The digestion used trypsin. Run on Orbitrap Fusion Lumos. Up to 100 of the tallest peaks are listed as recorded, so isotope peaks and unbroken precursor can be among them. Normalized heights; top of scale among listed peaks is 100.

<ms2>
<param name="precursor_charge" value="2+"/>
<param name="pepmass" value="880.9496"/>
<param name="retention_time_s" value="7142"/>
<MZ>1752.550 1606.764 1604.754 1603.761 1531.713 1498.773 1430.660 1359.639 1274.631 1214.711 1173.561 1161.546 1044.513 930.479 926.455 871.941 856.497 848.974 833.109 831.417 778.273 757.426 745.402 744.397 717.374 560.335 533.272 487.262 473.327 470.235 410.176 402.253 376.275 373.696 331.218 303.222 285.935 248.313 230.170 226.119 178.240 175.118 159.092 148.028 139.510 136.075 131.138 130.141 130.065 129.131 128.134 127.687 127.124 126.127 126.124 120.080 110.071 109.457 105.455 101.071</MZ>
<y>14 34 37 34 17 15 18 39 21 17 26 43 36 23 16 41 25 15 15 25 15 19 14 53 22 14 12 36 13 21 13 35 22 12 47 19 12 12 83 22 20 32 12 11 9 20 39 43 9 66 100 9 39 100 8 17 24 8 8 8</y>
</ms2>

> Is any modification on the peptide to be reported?
Yep: a TMT 6/10/11-plex tag on the N-terminus.

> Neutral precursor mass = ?
1759.885 Da; that is (m/z − 1.00728) times 2.

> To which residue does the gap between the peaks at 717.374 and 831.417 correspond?
Observed 114.043, residue mass 114.043, matched to asparagine (N).

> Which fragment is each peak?
  175.118 y1
  487.262 y5
  744.397 y8
  930.479 y9
  1044.513 y10
  1173.561 y11
  1359.639 y12
  331.218 b1
  402.253 b2
  717.374 b4
  831.417 b5
  1161.546 b8
  1274.631 b9
  470.235 y5-NH3
  303.222 a1
  560.335 a3
  871.941 p-H2O++
  226.119 internal-PGA
  159.092 imm. W
  230.170 whole tag
  126.124 reporter
  126.127 reporter
  127.124 reporter
  128.134 reporter
  129.131 reporter
  130.141 reporter
  131.138 reporter
  745.402 y8 M+1

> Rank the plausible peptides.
{"(+229.16)-TAWENWSGLPGASR": "almost certain"}

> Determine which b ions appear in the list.
b1, b2, b4, b5, b8 and b9.

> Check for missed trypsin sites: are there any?
No missed cleavages.

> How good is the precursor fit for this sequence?
Theoretical m/z 880.9495; mass error +0.1 ppm.

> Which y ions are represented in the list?
y1, y5, y8, y9, y10, y11 and y12.